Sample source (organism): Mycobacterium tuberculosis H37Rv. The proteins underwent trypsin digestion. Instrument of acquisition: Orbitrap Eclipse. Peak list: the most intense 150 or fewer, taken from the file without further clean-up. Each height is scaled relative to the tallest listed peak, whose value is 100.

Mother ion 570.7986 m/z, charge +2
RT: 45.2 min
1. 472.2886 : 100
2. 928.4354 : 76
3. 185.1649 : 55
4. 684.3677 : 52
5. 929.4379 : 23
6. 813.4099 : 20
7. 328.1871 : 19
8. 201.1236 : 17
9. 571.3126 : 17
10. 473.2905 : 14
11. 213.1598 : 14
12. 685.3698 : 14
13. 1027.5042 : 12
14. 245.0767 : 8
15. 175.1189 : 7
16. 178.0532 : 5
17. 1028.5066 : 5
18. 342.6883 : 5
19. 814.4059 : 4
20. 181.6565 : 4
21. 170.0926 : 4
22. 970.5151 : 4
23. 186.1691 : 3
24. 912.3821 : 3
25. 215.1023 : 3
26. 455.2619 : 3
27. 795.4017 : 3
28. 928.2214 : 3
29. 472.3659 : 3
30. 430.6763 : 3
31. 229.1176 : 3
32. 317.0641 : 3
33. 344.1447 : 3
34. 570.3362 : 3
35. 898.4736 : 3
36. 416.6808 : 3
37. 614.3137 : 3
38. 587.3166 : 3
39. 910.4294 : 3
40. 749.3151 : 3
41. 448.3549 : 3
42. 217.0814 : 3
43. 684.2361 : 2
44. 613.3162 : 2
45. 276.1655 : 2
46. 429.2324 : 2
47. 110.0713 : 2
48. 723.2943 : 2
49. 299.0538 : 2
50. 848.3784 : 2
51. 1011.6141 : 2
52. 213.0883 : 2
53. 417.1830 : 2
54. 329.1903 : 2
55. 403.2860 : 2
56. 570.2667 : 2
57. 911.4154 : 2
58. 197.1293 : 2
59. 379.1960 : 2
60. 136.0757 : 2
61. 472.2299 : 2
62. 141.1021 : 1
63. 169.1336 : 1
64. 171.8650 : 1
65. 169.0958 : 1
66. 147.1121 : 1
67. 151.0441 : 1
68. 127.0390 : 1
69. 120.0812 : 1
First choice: IVDEPDPVTR
P(correct): 0.99
Runners-up: none close
Mods: none
Chemical formula: C49H81N13O18
Error: +0.3 ppm
Explained intensity: 82%
Protein: Probable short-chain type dehydrogenase (Rv1865c, P95150)
Residues: 106-115
Protein's organism: Mycobacterium tuberculosis
Measured neutral mass: 1139.583 Da
Order taken from the database: P7-V8
Fragment assignments: y1 (175.12); y2 (276.17); y4 (472.29); y5 (587.32); y6 (684.37); y6^2 (342.69); y7 (813.41); y8 (928.44); y9 (1027.50); b2 (213.16); b3 (328.19); y4-NH3 (455.26); y7-H2O (795.40); y8-H2O (910.43); y8-NH3 (911.42); a2 (185.16); PV-CO internal (169.13); PV internal (197.13); VT internal (201.12); PD internal (213.09); VD internal (215.10); DE-CO internal (217.08); DE internal (245.08); VDE internal (344.14); a2 isotope (186.17); b3 isotope (329.19); y4 isotope (473.29); y6 isotope (685.37); y7 isotope (814.41); y8 isotope (929.44); y9 isotope (1028.51)